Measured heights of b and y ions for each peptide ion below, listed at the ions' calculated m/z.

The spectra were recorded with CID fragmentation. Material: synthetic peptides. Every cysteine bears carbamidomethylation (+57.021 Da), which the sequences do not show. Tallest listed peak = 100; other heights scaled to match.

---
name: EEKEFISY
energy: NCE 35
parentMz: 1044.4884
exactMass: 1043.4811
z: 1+
ms2:
- [382.20, 1, "y3"]
- [387.19, 9, "b3"]
- [516.23, 24, "b4"]
- [529.27, 1, "y4"]
- [658.31, 3, "y5"]
- [663.30, 26, "b5"]
- [776.38, 100, "b6"]
- [786.40, 33, "y6"]
- [863.41, 46, "b7"]
- [915.45, 13, "y7"]

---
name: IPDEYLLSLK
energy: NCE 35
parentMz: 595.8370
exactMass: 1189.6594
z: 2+
ms2:
- [211.14, 1, "b2"]
- [260.20, 1, "y2"]
- [287.20, 1, "y5 2+"]
- [326.17, 1, "b3"]
- [347.23, 3, "y3"]
- [368.73, 1, "y6 2+"]
- [455.21, 1, "b4"]
- [460.31, 3, "y4"]
- [490.77, 1, "y8 2+"]
- [539.29, 100, "y9 2+"]
- [573.40, 3, "y5"]
- [618.28, 2, "b5"]
- [731.36, 3, "b6"]
- [736.46, 6, "y6"]
- [844.45, 1, "b7"]
- [865.50, 6, "y7"]
- [931.48, 1, "b8"]
- [980.53, 14, "y8"]
- [1044.56, 1, "b9"]
- [1077.58, 14, "y9"]

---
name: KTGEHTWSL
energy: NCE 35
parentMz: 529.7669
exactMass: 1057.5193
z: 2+
ms2:
- [219.13, 25, "y2"]
- [230.15, 2, "b2"]
- [277.14, 1, "b5 2+"]
- [287.17, 1, "b3"]
- [322.16, 1, "y5 2+"]
- [327.66, 1, "b6 2+"]
- [386.68, 1, "y6 2+"]
- [405.21, 18, "y3"]
- [415.20, 1, "y7 2+"]
- [416.21, 12, "b4"]
- [420.70, 48, "b7 2+"]
- [464.22, 100, "b8 2+"]
- [465.72, 2, "y8 2+"]
- [506.26, 14, "y4"]
- [553.27, 25, "b5"]
- [643.32, 15, "y5"]
- [654.32, 25, "b6"]
- [772.36, 1, "y6"]
- [829.38, 11, "y7"]
- [840.40, 45, "b7"]
- [927.43, 6, "b8"]
- [930.43, 27, "y8"]

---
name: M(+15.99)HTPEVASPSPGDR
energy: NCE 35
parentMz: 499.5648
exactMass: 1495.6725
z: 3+
ms2:
- [143.05, 1, "b2 2+"]
- [174.09, 1, "y3 2+"]
- [175.12, 3, "y1"]
- [222.61, 4, "y4 2+"]
- [242.10, 1, "b4 2+"]
- [266.13, 1, "y5 2+"]
- [285.10, 3, "b2"]
- [290.15, 1, "y2"]
- [306.63, 1, "b5 2+"]
- [314.66, 41, "y6 2+"]
- [347.17, 1, "y3"]
- [356.16, 5, "b6 2+"]
- [358.17, 20, "y7 2+"]
- [386.15, 4, "b3"]
- [391.68, 27, "b7 2+"]
- [393.69, 7, "y8 2+"]
- [435.19, 100, "b8 2+"]
- [443.22, 6, "y9 2+"]
- [444.22, 14, "y4"]
- [483.20, 9, "b4"]
- [507.75, 2, "y10 2+"]
- [527.24, 8, "b10 2+"]
- [531.25, 10, "y5"]
- [556.27, 2, "y11 2+"]
- [575.76, 1, "b11 2+"]
- [604.27, 2, "b12 2+"]
- [606.80, 2, "y12 2+"]
- [612.24, 8, "b5"]
- [628.30, 61, "y6"]
- [661.79, 2, "b13 2+"]
- [675.33, 1, "y13 2+"]
- [711.31, 13, "b6"]
- [715.34, 12, "y7"]
- [782.35, 14, "b7"]
- [786.37, 3, "y8"]
- [869.38, 14, "b8"]
- [885.44, 1, "y9"]
- [966.43, 1, "b9"]
- [1053.47, 1, "b10"]

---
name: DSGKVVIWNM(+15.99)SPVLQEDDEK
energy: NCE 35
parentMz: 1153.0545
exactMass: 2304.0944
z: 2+
ms2:
- [388.18, 6, "b4"]
- [391.18, 8, "y3"]
- [487.25, 22, "b5"]
- [506.21, 10, "y4"]
- [586.32, 33, "b6"]
- [617.30, 6, "b11 2+"]
- [635.25, 19, "y5"]
- [653.80, 1, "y11 2+"]
- [699.40, 45, "b7"]
- [715.36, 1, "b13 2+"]
- [763.31, 20, "y6"]
- [860.40, 1, "y14 2+"]
- [876.39, 46, "y7"]
- [885.48, 33, "b8"]
- [900.45, 1, "b16 2+"]
- [959.47, 2, "y16 2+"]
- [975.46, 5, "y8"]
- [999.53, 11, "b9"]
- [1015.48, 4, "b18 2+"]
- [1023.51, 7, "y17 2+"]
- [1052.03, 18, "y18 2+"]
- [1072.52, 60, "y9"]
- [1080.00, 3, "b19 2+"]
- [1095.54, 100, "y19 2+"]
- [1159.55, 21, "y10"]
- [1233.59, 15, "b11"]
- [1306.58, 20, "y11"]
- [1330.65, 2, "b12"]
- [1420.63, 52, "y12"]
- [1429.71, 17, "b13"]
- [1542.80, 40, "b14"]
- [1606.71, 88, "y13"]
- [1670.86, 10, "b15"]
- [1719.79, 44, "y14"]
- [1799.90, 7, "b16"]
- [1818.86, 23, "y15"]
- [1914.93, 9, "b17"]
- [1917.93, 8, "y16"]

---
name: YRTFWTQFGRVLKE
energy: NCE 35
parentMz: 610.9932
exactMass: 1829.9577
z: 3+
ms2:
- [195.12, 1, "y3 2+"]
- [211.11, 2, "b3 2+"]
- [276.16, 4, "y2"]
- [320.17, 2, "b2"]
- [322.71, 1, "y5 2+"]
- [351.22, 2, "y6 2+"]
- [389.24, 4, "y3"]
- [424.75, 4, "y7 2+"]
- [428.21, 4, "b6 2+"]
- [488.31, 100, "y4"]
- [492.24, 3, "b7 2+"]
- [539.31, 7, "y9 2+"]
- [565.77, 2, "b8 2+"]
- [568.29, 36, "b4"]
- [594.29, 12, "b9 2+"]
- [632.35, 2, "y10 2+"]
- [644.41, 2, "y5"]
- [672.34, 8, "b10 2+"]
- [701.43, 28, "y6"]
- [721.87, 11, "b11 2+"]
- [754.37, 14, "b5"]
- [756.40, 18, "y12 2+"]
- [778.41, 66, "b12 2+"]
- [834.45, 6, "y13 2+"]
- [842.46, 100, "b13 2+"]
- [848.50, 18, "y7"]
- [855.41, 7, "b6"]
- [976.56, 38, "y8"]
- [983.47, 7, "b7"]
- [1077.61, 1, "y9"]
- [1130.54, 1, "b8"]
- [1187.56, 1, "b9"]
- [1263.68, 1, "y10"]

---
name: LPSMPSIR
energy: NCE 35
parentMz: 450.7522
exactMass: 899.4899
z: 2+
ms2:
- [175.12, 1, "y1"]
- [211.14, 9, "b2"]
- [236.65, 4, "y4 2+"]
- [288.20, 1, "y2"]
- [298.18, 4, "b3"]
- [302.17, 1, "y5 2+"]
- [345.68, 1, "y6 2+"]
- [375.24, 1, "y3"]
- [394.21, 100, "y7 2+"]
- [429.22, 7, "b4"]
- [472.29, 29, "y4"]
- [526.27, 1, "b5"]
- [603.33, 5, "y5"]
- [613.30, 1, "b6"]
- [690.36, 30, "y6"]
- [726.39, 1, "b7"]
- [787.41, 5, "y7"]

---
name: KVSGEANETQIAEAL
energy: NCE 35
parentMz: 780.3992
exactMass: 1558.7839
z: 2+
ms2:
- [228.17, 1, "b2"]
- [315.20, 1, "b3"]
- [332.18, 2, "y3"]
- [372.22, 1, "b4"]
- [403.22, 5, "y4"]
- [408.20, 1, "b8 2+"]
- [458.72, 1, "b9 2+"]
- [501.27, 5, "b5"]
- [516.30, 4, "y5"]
- [522.75, 1, "b10 2+"]
- [572.30, 5, "b6"]
- [579.29, 2, "b11 2+"]
- [614.81, 9, "b12 2+"]
- [644.36, 5, "y6"]
- [679.33, 53, "b13 2+"]
- [686.35, 4, "b7"]
- [714.85, 100, "b14 2+"]
- [745.41, 6, "y7"]
- [815.39, 9, "b8"]
- [874.45, 1, "y8"]
- [916.44, 7, "b9"]
- [988.49, 3, "y9"]
- [1044.50, 13, "b10"]
- [1059.53, 2, "y10"]
- [1157.58, 27, "b11"]
- [1188.57, 1, "y11"]
- [1228.62, 16, "b12"]
- [1245.60, 1, "y12"]
- [1332.63, 2, "y13"]
- [1357.66, 7, "b13"]
- [1428.70, 1, "b14"]
- [1431.70, 1, "y14"]

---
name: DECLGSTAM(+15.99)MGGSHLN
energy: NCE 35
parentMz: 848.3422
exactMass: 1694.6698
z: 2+
ms2:
- [245.08, 1, "b2"]
- [246.14, 1, "y2"]
- [383.20, 5, "y3"]
- [405.11, 24, "b3"]
- [431.68, 1, "y8 2+"]
- [467.20, 1, "y9 2+"]
- [470.24, 6, "y4"]
- [518.19, 12, "b4"]
- [527.26, 14, "y5"]
- [561.24, 1, "y11 2+"]
- [575.21, 17, "b5"]
- [584.28, 39, "y6"]
- [589.75, 1, "y12 2+"]
- [646.29, 5, "y13 2+"]
- [662.24, 12, "b6"]
- [715.32, 37, "y7"]
- [726.31, 68, "y14 2+"]
- [763.29, 9, "b7"]
- [782.32, 28, "b15 2+"]
- [790.83, 5, "y15 2+"]
- [834.33, 10, "b8"]
- [862.35, 41, "y8"]
- [933.39, 43, "y9"]
- [981.37, 15, "b9"]
- [1034.44, 45, "y10"]
- [1112.41, 21, "b10"]
- [1121.47, 37, "y11"]
- [1169.43, 11, "b11"]
- [1178.49, 100, "y12"]
- [1226.45, 5, "b12"]
- [1291.58, 25, "y13"]
- [1313.48, 5, "b13"]
- [1450.54, 9, "b14"]
- [1451.61, 3, "y14"]
- [1563.62, 1, "b15"]

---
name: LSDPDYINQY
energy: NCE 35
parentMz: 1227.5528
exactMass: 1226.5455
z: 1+
ms2:
- [413.20, 1, "b4"]
- [424.18, 4, "y3"]
- [528.23, 2, "b5"]
- [537.27, 4, "y4"]
- [691.29, 33, "b6"]
- [700.33, 11, "y5"]
- [804.38, 97, "b7"]
- [815.36, 1, "y6"]
- [912.41, 70, "y7"]
- [918.42, 34, "b8"]
- [1027.44, 24, "y8"]
- [1046.48, 100, "b9"]
- [1114.47, 2, "y9"]

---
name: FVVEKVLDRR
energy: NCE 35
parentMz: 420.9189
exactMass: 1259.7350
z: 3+
ms2:
- [166.11, 3, "y2 2+"]
- [175.12, 1, "y1"]
- [223.63, 1, "y3 2+"]
- [247.14, 7, "b2"]
- [280.17, 1, "y4 2+"]
- [302.18, 1, "b5 2+"]
- [329.70, 1, "y5 2+"]
- [331.22, 5, "y2"]
- [346.21, 1, "b3"]
- [351.71, 1, "b6 2+"]
- [393.75, 6, "y6 2+"]
- [408.25, 1, "b7 2+"]
- [446.25, 1, "y3"]
- [458.27, 8, "y7 2+"]
- [465.77, 1, "b8 2+"]
- [475.26, 1, "b4"]
- [507.81, 100, "y8 2+"]
- [543.82, 1, "b9 2+"]
- [557.34, 12, "y9 2+"]
- [559.33, 1, "y4"]
- [603.35, 1, "b5"]
- [658.40, 1, "y5"]
- [702.42, 1, "b6"]
- [786.49, 1, "y6"]
- [815.50, 1, "b7"]
- [930.53, 1, "b8"]

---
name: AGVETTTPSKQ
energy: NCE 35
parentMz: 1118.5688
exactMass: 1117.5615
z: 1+
ms2:
- [357.18, 2, "b4"]
- [362.20, 2, "y3"]
- [458.22, 5, "b5"]
- [459.26, 100, "y4"]
- [559.27, 3, "b6"]
- [560.30, 28, "y5"]
- [660.32, 19, "b7"]
- [661.35, 17, "y6"]
- [757.37, 2, "b8"]
- [762.40, 42, "y7"]
- [844.40, 6, "b9"]
- [891.44, 18, "y8"]
- [972.50, 40, "b10"]
- [990.51, 20, "y9"]
- [1047.53, 19, "y10"]

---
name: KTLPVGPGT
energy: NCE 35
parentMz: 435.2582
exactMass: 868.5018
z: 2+
ms2:
- [177.09, 1, "y2"]
- [230.15, 7, "b2"]
- [270.18, 1, "b5 2+"]
- [274.14, 13, "y3"]
- [331.16, 29, "y4"]
- [343.23, 69, "b3"]
- [347.22, 2, "b7 2+"]
- [375.73, 3, "b8 2+"]
- [430.23, 1, "y5"]
- [440.29, 1, "b4"]
- [527.28, 100, "y6"]
- [539.36, 35, "b5"]
- [596.38, 15, "b6"]
- [640.37, 11, "y7"]
- [693.43, 1, "b7"]
- [741.41, 1, "y8"]
- [750.45, 6, "b8"]

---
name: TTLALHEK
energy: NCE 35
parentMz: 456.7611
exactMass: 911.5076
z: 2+
ms2:
- [147.11, 7, "y1"]
- [203.10, 24, "b2"]
- [276.16, 9, "y2"]
- [299.17, 4, "y5 2+"]
- [316.19, 7, "b3"]
- [319.19, 1, "b6 2+"]
- [355.71, 32, "y6 2+"]
- [383.71, 1, "b7 2+"]
- [387.22, 26, "b4"]
- [406.24, 18, "y7 2+"]
- [413.21, 19, "y3"]
- [500.31, 3, "b5"]
- [526.30, 30, "y4"]
- [597.34, 52, "y5"]
- [637.37, 11, "b6"]
- [710.42, 100, "y6"]
- [766.41, 10, "b7"]
- [811.47, 4, "y7"]